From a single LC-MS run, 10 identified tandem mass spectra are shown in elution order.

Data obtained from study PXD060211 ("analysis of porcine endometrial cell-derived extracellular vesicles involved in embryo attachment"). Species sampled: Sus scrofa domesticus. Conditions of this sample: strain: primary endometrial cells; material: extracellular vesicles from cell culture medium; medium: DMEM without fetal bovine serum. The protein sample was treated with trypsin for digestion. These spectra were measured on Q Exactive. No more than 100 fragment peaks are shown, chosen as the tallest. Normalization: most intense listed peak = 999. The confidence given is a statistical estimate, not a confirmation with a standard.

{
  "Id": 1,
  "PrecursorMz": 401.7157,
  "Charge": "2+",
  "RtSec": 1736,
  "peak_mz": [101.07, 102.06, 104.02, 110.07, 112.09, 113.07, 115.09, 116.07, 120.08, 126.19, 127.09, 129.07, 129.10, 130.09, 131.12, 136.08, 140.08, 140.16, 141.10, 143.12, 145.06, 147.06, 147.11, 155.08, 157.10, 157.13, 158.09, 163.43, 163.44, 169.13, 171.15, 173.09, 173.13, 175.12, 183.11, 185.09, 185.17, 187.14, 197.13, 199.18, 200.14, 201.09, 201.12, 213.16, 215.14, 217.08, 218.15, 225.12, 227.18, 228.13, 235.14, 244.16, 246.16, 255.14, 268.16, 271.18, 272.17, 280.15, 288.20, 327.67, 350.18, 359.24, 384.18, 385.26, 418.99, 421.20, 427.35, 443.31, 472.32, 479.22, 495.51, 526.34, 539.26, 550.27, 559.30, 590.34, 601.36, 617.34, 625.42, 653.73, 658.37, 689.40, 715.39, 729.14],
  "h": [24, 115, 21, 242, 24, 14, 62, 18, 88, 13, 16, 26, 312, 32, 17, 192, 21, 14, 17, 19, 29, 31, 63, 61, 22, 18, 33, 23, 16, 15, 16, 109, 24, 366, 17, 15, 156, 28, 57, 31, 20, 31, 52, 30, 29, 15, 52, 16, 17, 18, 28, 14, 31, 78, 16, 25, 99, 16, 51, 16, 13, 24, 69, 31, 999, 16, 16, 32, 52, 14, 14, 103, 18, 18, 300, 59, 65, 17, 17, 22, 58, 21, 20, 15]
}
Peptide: SGVC[+71.0371]IPR
Conf.: probable
Annotated peaks:
175.12	y(1)
559.30	y(4)
272.17	y(2)
255.14	y(2)-17
658.37	y(5)
158.09	y(1)-17
385.26	y(3)
145.06	b(2)
112.09	R-17 immonium
715.39	y(6)
280.15	y(4)(2+)

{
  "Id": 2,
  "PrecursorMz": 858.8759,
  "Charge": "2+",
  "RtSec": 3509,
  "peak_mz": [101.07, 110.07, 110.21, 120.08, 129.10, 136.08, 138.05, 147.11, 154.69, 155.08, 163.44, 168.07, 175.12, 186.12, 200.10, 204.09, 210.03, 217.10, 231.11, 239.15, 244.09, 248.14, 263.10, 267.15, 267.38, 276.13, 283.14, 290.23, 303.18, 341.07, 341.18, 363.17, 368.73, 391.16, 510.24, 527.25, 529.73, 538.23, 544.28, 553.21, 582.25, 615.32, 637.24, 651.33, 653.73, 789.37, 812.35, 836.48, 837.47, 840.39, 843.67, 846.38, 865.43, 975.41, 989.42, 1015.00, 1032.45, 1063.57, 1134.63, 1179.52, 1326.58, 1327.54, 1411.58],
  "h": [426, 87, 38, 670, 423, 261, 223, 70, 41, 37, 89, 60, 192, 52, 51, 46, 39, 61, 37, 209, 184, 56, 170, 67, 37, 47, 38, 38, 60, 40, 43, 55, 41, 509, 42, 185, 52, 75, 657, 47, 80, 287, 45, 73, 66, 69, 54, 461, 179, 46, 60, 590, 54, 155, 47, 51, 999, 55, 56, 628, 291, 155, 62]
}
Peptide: FDQFFGEGC[+71.0371]APGSQR
Conf.: probable
Annotated peaks:
1032.45	y(10)
120.08	F immonium
544.28	y(5)
1179.52	y(11)
846.38	y(8)
391.16	b(3)
101.07	Q immonium
1326.58	y(12)
615.32	y(6)
175.12	y(1)
527.25	y(5)-17
244.09	int(DQ)
263.10	b(2)
975.41	y(9)
1327.54	b(12)
538.23	b(4)
789.37	y(7)
303.18	y(2)
248.14	int(QF-28)
363.17	a(3)
276.13	int(QF)
155.08	int(PG)

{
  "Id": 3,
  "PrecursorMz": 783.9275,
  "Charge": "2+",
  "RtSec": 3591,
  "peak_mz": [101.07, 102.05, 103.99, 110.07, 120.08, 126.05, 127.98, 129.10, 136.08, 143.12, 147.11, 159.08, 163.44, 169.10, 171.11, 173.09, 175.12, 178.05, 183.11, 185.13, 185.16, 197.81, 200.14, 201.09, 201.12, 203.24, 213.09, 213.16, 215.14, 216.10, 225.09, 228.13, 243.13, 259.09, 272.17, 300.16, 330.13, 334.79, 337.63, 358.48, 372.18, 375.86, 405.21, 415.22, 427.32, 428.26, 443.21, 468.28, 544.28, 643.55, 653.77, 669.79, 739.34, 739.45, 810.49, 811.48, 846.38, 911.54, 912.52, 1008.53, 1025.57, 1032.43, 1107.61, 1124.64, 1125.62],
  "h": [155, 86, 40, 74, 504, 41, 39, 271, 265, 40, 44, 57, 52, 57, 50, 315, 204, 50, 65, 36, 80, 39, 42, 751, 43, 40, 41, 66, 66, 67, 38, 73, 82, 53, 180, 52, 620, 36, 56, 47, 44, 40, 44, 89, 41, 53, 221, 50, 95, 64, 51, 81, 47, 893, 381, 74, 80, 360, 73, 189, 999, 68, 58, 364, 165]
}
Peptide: AEELVNTAPLTGVPR
Conf.: confident
Formula: C68H115N19O23; Mass error: -0.6 ppm; Explained intensity: 67%; Order not fixed by the main ion series: A1-E2, P9-T11, G12-V13
Annotated peaks:
1025.57	y(10)
739.45	y(7)
201.09	b(2)
330.13	b(3)
810.49	y(8)
1124.64	y(11)
911.54	y(9)
173.09	a(2)
443.21	b(4)
175.12	y(1)
1008.53	y(10)-17
272.17	y(2)
415.22	a(4)
102.05	E immonium
243.13	int(EL)
185.16	int(LV-28)
216.10	int(NT)
213.16	int(LV)
215.14	int(LT)
1107.61	y(11)-17
159.08	int(TG)
169.10	int(AP)
428.26	y(4)
259.09	int(EE)
468.28	int(PLTGV)
372.18	int(EEL)

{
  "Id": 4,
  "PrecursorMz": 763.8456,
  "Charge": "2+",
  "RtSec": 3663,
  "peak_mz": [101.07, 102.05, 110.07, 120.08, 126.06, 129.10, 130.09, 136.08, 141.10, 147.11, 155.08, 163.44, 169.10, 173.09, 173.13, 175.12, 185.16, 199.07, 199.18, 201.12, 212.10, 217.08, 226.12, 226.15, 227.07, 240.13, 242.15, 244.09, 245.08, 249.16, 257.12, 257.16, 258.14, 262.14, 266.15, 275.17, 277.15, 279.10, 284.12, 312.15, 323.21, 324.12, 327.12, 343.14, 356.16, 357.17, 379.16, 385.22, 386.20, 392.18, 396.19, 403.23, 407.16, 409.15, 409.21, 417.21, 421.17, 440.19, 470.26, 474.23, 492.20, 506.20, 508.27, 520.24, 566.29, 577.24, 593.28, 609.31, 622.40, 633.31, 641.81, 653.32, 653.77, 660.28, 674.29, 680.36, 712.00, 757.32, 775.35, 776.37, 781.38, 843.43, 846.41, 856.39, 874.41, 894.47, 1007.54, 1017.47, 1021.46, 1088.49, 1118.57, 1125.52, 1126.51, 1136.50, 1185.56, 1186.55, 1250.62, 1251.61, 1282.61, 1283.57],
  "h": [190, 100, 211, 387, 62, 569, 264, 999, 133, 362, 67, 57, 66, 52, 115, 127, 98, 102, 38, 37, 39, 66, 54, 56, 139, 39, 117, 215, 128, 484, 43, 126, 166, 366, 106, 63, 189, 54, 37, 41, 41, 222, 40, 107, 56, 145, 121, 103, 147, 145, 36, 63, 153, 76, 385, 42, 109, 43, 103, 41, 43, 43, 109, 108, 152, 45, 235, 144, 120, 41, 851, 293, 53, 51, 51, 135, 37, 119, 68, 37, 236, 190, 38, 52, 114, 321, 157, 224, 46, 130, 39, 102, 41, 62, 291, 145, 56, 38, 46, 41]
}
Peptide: EDPPAC[+71.0371]YATVFDK
Conf.: probable
Annotated peaks:
136.08	Y immonium
641.81	y(11)(2+)
129.10	y(1)-18
120.08	F immonium
409.21	y(3)
262.14	y(2)
147.11	y(1)
1185.56	y(10)
130.09	y(1)-17
593.28	y(10)(2+)
1017.47	y(8)
324.12	b(3)-18
843.43	y(7)
392.18	y(3)-17
609.31	y(5)
227.07	b(2)-18
680.36	y(6)
141.10	int(PA-28)
1088.49	y(9)
245.08	b(2)
173.13	int(TV-28)
421.17	b(4)-18
508.27	y(4)
343.14	int(PAC[+71.0371])
266.15	int(PPA)
102.05	a(1)
409.15	int(AC[+71.0371]Y)
155.08	int(AT-18)
169.10	int(PA)
217.08	a(2)
173.09	int(AT)
674.29	int(PPAC[+71.0371]YA)
1282.61	y(11)
577.24	int(PAC[+71.0371]YA)
492.20	b(5)-18
506.20	int(PAC[+71.0371]Y)
201.12	int(TV)
Apparently also in the isolation window: LYDQLLQSYQQK, charge 2, m/z 763.90; its peaks: y(2) 275.17, b(2) 277.15, y(3) 403.23, b(4) 520.24, y(4) 566.29, y(5) 653.32, y(6) 781.38, y(7) 894.47

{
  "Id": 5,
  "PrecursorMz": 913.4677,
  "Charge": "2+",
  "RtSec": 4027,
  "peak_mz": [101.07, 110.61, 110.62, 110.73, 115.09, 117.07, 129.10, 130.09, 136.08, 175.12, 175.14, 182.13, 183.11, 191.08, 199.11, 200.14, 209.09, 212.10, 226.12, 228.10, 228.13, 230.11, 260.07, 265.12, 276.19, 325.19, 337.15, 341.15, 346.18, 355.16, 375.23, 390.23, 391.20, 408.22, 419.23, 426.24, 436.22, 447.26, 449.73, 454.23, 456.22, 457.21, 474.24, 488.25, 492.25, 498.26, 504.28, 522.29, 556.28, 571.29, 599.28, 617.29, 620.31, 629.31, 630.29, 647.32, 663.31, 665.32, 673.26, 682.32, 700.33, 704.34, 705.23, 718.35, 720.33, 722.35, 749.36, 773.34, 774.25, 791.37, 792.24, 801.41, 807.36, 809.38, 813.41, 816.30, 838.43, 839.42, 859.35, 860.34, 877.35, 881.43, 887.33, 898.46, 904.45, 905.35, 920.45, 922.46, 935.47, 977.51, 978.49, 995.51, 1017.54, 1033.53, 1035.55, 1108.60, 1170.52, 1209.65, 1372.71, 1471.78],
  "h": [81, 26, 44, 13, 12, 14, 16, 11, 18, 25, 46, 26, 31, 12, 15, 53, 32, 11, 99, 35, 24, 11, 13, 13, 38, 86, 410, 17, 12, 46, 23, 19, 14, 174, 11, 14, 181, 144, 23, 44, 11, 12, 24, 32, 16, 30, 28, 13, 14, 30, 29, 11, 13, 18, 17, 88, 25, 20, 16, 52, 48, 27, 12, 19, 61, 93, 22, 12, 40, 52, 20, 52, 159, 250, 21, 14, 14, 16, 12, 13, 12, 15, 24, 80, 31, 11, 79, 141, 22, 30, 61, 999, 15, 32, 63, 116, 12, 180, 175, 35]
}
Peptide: EPQVYTLPPPAEELSR
Conf.: confident
Formula: C82H128N20O27; Mass error: -2.7 ppm; Explained intensity: 57%; Order not fixed by the main ion series: E1-Q3, P10-E12, L14-S15
Annotated peaks:
995.51	y(9)
337.15	b(3)-18
436.22	b(4)-18
1209.65	y(11)
1372.71	y(12)
1108.60	y(10)
226.12	int(PQ)
325.19	int(PQV)
101.07	Q immonium
898.46	y(8)
978.49	y(9)-17
200.14	int(QV-28)
801.41	y(7)
700.33	b(6)-18
355.16	b(3)
454.23	b(4)
1471.78	y(13)
488.25	int(PQVY)
209.09	b(2)-18
977.51	y(9)-18
498.26	y(9)(2+)
599.28	b(5)-18
504.28	y(4)
175.12	y(1)
228.13	int(QV)
449.73	y(8)(2+)
375.23	y(3)
813.41	b(7)-18
136.08	Y immonium
492.25	int(QVYT)
881.43	y(8)-17
199.11	a(2)
426.24	a(4)
391.20	int(QVY)
265.12	int(YT)
617.29	b(5)

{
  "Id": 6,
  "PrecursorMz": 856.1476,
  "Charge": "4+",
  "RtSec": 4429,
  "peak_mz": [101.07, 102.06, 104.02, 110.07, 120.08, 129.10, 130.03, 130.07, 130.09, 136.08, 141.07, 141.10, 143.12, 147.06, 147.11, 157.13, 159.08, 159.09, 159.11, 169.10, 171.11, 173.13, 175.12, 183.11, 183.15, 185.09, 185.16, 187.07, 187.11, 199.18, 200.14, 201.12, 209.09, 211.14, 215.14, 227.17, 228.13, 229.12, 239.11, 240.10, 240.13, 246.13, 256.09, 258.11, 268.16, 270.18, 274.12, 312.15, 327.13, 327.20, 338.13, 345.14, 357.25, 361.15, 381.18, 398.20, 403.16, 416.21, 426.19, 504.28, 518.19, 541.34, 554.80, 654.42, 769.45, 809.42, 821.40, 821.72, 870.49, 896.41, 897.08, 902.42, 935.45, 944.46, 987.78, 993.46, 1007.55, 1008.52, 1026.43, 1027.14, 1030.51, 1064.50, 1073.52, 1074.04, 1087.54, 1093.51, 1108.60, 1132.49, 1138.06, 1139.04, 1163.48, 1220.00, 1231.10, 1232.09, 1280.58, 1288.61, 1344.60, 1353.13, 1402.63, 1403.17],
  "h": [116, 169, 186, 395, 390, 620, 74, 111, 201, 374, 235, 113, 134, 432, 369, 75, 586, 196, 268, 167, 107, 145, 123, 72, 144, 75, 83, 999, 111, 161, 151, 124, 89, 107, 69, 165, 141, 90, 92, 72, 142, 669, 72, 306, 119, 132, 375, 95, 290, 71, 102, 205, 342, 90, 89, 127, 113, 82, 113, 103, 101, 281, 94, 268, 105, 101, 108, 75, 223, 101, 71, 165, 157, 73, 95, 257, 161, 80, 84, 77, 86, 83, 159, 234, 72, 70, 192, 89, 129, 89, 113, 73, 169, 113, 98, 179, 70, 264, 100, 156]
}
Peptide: GEASVC[+71.0371]VEDWESGDRFTC[+71.0371]TVTHTDLPSPLK
Conf.: probable
Annotated peaks:
187.07	b(2)
246.13	int(VC[+71.0371]-28)
129.10	y(1)-18
159.08	a(2)
110.07	H immonium
120.08	F immonium
274.12	int(VC[+71.0371])
147.11	y(1)
357.25	y(3)
258.11	b(3)
327.13	b(4)-18
541.34	y(5)
159.11	int(SV-28)
654.42	y(6)
1353.13	y(23)(2+)
993.46	y(25)(3+)
870.49	y(8)
345.14	b(4)
130.09	y(1)-17
159.09	W immonium
1108.60	y(10)
1288.61	y(22)(2+)
102.06	E immonium
1231.10	y(21)(2+)
169.10	int(SV-18)
902.42	y(23)(3+)
1007.55	y(9)
1073.52	y(19)(2+)
935.45	y(24)(3+)
173.13	int(TV-28)
183.15	int(LP-28)
1138.06	y(20)(2+)
201.12	int(TV)
426.19	b(5)-18
403.16	int(C[+71.0371]VE)
187.11	int(SV)
211.14	int(LP)
769.45	y(7)
504.28	y(9)(2+)
518.19	int(C[+71.0371]VED)
554.80	y(10)(2+)
239.11	int(TH)
229.12	int(VE)
361.15	int(SVC[+71.0371])
185.09	int(PS)
183.11	int(TV-18)
240.10	b(3)-18
1344.60	y(23)-17(2+)

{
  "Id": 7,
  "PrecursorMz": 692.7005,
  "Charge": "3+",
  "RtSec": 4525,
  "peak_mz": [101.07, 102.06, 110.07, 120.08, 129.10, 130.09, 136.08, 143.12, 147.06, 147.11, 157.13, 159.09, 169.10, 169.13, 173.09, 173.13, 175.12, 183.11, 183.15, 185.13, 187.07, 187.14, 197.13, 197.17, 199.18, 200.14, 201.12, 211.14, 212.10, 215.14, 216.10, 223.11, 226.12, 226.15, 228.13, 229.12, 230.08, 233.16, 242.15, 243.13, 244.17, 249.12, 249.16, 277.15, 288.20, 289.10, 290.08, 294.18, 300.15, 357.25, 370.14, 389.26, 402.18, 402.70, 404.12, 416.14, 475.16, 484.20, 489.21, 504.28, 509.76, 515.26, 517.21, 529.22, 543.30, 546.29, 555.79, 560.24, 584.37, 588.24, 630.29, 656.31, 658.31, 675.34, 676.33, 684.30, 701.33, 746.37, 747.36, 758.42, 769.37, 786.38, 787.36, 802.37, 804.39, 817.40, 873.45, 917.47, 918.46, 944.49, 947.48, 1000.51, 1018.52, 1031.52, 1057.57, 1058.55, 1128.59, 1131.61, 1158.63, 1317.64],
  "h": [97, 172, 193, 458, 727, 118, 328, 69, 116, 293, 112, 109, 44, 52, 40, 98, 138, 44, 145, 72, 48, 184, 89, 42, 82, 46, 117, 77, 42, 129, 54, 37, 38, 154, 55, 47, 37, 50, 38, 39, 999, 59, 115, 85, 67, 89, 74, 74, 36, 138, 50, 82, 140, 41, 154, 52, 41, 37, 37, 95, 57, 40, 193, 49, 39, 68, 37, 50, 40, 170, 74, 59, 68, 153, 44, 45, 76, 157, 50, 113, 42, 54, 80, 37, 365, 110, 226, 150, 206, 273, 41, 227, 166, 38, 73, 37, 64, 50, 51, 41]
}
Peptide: KFLDGDELTLADC[+71.0371]NLLPK
Conf.: probable
Annotated peaks:
244.17	y(2)
129.10	y(1)-18
120.08	F immonium
147.11	y(1)
944.49	y(8)
873.45	y(7)
918.46	b(8)
517.21	int(DC[+71.0371]NL)
102.06	E immonium
404.12	int(DC[+71.0371]N)
226.15	y(2)-18
402.18	int(C[+71.0371]NL)
357.25	y(3)
130.09	y(1)-17
758.42	y(6)
504.28	b(4)
389.26	b(3)
787.36	b(7)-18
1057.57	y(9)
658.31	b(6)-18
1158.63	y(10)
676.33	b(6)
475.16	int(ADC[+71.0371]N)
584.37	y(5)
543.30	b(5)-18
300.15	int(LAD)

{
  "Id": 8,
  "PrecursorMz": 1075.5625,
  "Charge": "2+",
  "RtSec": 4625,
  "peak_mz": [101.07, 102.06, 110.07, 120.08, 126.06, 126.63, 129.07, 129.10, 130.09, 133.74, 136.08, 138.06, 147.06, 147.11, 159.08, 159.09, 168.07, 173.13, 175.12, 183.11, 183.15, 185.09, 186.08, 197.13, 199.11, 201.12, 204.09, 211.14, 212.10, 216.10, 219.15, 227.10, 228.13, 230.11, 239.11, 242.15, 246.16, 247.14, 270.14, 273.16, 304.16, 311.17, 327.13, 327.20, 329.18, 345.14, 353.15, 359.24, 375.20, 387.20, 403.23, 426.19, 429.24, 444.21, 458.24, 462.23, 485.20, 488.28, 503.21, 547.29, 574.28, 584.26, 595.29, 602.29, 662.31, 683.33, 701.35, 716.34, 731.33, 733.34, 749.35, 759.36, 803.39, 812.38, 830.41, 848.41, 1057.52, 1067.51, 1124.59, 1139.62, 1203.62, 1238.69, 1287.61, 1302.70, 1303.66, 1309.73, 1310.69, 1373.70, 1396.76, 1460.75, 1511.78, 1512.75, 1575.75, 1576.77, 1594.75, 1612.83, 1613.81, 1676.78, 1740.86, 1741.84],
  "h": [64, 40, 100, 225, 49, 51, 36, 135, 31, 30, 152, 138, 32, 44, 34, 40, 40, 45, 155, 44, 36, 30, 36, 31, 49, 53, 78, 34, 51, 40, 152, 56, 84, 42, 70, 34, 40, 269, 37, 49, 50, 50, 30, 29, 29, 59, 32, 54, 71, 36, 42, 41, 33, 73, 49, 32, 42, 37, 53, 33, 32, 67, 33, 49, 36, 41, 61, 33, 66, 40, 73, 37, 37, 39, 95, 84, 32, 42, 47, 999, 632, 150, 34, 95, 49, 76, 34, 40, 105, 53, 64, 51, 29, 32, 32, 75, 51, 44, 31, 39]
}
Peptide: VFVGATDSAVPC[+71.0371]AM[+15.9949]ILELAR
Conf.: probable
Annotated peaks:
1139.62	y(10)-64
1203.62	y(10)
247.14	b(2)
120.08	F immonium
175.12	y(1)
219.15	a(2)
1238.69	y(11)-64
1396.76	y(13)-64
830.41	b(9)-18
1302.70	y(11)
228.13	int(VGA)
848.41	b(9)
1309.73	y(12)-64
1612.83	y(15)-64
375.20	int(FVGA)
1511.78	y(14)-64
345.14	int(GATD)
359.24	y(3)
1460.75	y(13)
212.10	int(GAT-18)
304.16	int(FVG)
230.11	int(GAT)
403.23	b(4)
102.06	E immonium
246.16	y(2)
759.36	b(8)-18
488.28	y(4)
329.18	int(VGAT)

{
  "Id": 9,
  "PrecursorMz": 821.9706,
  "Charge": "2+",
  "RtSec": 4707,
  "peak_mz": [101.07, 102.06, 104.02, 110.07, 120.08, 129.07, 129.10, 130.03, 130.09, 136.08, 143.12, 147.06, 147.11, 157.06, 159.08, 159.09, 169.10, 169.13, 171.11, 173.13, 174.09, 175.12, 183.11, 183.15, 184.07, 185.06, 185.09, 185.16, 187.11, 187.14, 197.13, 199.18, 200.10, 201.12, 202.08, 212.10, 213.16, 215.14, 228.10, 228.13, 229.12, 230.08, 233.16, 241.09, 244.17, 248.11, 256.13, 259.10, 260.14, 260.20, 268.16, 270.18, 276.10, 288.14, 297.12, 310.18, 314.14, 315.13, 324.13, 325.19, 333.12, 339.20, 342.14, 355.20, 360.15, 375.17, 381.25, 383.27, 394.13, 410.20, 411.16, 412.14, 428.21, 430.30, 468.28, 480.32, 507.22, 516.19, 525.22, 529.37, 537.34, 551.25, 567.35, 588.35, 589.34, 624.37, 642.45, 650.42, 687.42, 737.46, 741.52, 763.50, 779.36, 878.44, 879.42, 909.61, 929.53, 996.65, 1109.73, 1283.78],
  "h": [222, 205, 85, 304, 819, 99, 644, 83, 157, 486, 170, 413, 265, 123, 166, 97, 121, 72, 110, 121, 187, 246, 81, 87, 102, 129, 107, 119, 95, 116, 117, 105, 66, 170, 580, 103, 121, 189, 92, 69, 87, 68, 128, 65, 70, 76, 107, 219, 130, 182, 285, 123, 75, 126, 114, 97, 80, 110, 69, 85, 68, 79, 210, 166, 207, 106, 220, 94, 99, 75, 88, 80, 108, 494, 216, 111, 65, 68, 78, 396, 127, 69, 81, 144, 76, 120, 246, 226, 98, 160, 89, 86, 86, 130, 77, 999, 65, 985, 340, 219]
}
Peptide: NSGTC[+71.0371]LSPAVIVGLLK
Conf.: probable
Annotated peaks:
909.61	y(9)
996.65	y(10)
129.10	y(1)-18
202.08	b(2)
430.30	y(4)
529.37	y(5)
1109.73	y(11)
268.16	int(PAV)
147.11	y(1)
642.45	y(6)
381.25	int(PAVI)
1283.78	y(12)
259.10	b(3)
342.14	b(4)-18
360.15	b(4)
174.09	a(2)
260.20	y(2)
355.20	int(SPAV)
130.09	y(1)-17
185.06	b(2)-17
537.34	int(PAVIVG)
270.18	int(IVG)
480.32	int(PAVIV)
256.13	int(SPA)
375.17	int(C[+71.0371]LS)
184.07	b(2)-18
383.27	int(AVIV)
741.52	y(7)
333.12	int(GTC[+71.0371])
516.19	b(5)-18
241.09	b(3)-18

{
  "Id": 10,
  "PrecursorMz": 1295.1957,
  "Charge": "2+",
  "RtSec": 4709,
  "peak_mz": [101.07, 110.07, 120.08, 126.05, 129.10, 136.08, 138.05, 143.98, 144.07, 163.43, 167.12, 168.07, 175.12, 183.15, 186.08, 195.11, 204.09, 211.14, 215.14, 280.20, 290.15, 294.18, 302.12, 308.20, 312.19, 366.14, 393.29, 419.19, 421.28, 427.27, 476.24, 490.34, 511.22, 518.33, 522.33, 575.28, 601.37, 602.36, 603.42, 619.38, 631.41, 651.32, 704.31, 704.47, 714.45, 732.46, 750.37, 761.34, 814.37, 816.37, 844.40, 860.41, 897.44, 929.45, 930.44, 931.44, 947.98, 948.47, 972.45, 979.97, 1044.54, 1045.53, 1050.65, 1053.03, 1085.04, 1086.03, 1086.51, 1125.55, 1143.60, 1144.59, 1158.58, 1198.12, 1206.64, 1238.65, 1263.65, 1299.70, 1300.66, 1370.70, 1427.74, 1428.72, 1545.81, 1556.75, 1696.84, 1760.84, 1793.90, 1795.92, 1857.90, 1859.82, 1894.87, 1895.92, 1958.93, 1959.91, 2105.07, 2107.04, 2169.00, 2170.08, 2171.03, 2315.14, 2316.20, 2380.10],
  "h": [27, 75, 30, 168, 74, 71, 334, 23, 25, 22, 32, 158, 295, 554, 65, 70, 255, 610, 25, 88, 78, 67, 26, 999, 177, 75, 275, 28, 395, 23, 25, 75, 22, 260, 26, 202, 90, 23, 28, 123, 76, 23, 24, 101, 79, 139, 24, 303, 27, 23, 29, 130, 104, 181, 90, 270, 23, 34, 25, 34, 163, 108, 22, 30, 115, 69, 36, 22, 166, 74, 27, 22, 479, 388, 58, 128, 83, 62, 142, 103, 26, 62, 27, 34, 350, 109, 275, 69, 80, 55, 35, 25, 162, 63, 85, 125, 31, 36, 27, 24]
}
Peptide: LPPLPITPGM(+15.99)EGAGVVIAVGEGVEDR
Conf.: probable
Formula: C114H189N29O37S; Mass error: +9.6 ppm; Explained intensity: 72%; Order not fixed by the main ion series: G9-E11, G14-V15, G22-V23
Annotated peaks:
308.20	b(3)
211.14	b(2)
183.15	a(2)
1206.64	y(25)-64(2+)
421.28	b(4)
1238.65	y(25)(2+)
1793.90	y(19)-64
761.34	y(7)
175.12	y(1)
1857.90	y(19)
393.29	a(4)
931.44	y(9)
518.33	b(5)
575.28	y(5)
929.45	y(19)(2+)
312.19	int(PIT)
1143.60	y(11)
1044.54	y(10)
2105.07	y(22)-64
1427.74	y(15)
732.46	b(7)
860.41	y(8)
1299.70	y(13)
619.38	int(PPLPIT)
1085.04	y(22)(2+)
704.47	a(7)
280.20	a(3)
714.45	b(7)-18
290.15	y(2)
631.41	b(6)
490.34	a(5)
1144.59	b(11)-18
195.11	int(PP)
294.18	int(PIT-18)
1370.70	y(14)
1958.93	y(20)
1760.84	y(18)
979.97	y(20)(2+)
948.47	y(20)-64(2+) M+1
167.12	int(PP-28)
603.42	a(6)
419.19	y(3)
1696.84	y(18)-64
1545.81	b(16)
522.33	int(PLPIT)
302.12	int(PGM(+15.99))
215.14	int(IT)
704.31	y(6)
947.98	y(20)-64(2+)